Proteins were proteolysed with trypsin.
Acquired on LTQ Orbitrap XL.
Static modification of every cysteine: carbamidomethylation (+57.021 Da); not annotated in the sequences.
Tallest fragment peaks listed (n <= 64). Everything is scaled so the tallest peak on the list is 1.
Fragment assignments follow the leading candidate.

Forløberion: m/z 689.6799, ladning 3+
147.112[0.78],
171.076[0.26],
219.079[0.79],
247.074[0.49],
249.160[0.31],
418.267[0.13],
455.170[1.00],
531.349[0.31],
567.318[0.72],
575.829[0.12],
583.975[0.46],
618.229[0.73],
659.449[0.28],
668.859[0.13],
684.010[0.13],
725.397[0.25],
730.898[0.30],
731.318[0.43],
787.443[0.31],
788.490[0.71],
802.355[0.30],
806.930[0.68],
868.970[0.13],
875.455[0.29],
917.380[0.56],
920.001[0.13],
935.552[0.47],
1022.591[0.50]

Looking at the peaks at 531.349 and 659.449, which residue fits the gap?
The residue matching the gap of 128.100 is lysine (K), residue mass 128.095.

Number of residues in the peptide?
Length: 18 residues.

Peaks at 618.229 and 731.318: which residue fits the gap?
Peak-to-peak difference 113.089; matches leucine or isoleucine (L/I), residue mass 113.084.

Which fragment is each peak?
y1 at 147.11 | y4 at 418.27 | y5 at 531.35 | y6 at 659.45 | y7 at 788.49 | y8 at 935.55 | y9 at 1022.59 | y10^2 at 575.83 | y12^2 at 668.86 | y13^2 at 725.40 | y14^2 at 806.93 | y15^2 at 875.46 | y15^3 at 583.98 | b2 at 247.07 | b4 at 455.17 | b5 at 618.23 | b6 at 731.32 | b7 at 802.36 | b8 at 917.38 | y10-NH3^2 at 567.32 | a2 at 219.08 | parent-NH3^3 at 684.01

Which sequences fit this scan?
DMAHYIADQSFEKLTGIK
Reliability: near certain